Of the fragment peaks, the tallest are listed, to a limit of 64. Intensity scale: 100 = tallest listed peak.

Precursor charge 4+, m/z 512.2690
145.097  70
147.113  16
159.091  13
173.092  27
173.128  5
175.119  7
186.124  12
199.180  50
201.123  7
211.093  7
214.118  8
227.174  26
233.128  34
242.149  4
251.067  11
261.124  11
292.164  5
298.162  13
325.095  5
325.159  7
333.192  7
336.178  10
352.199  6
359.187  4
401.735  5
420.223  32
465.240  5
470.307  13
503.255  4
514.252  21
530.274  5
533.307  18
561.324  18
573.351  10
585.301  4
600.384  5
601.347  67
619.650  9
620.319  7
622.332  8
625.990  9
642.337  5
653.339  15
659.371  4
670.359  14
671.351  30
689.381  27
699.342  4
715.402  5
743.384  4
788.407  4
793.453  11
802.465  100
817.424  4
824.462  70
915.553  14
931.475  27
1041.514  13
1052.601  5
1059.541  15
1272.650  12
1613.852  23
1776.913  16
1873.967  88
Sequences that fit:
1. TAPYKNVNVQNFHISWK, 0.99
Mods: none
Chemical formula: C95H140N26O25
Calculated mass: 2045.0483 Da
Bond coverage: 11 of 16
From protein: Alpha-actinin-4 (ACTN4, O43707)
Residues: 177-193
Neutral mass: 2045.047 Da
Fragment assignments:
y1	147.113
y2	333.192
y3	420.223
y4	533.307
y7	931.475
y8	1059.541
y8++	530.274
y10	1272.650
y12++	743.384
y13	1613.852
y14	1776.913
y15	1873.967
b2	173.092
y5-NH3	653.339
a2	145.097
a3	242.149
immonium W	159.091

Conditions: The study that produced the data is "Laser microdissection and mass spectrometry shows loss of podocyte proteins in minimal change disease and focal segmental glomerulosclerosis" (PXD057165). Taxonomy: Homo sapiens. The sample was digested using trypsin. Data were collected on Q Exactive.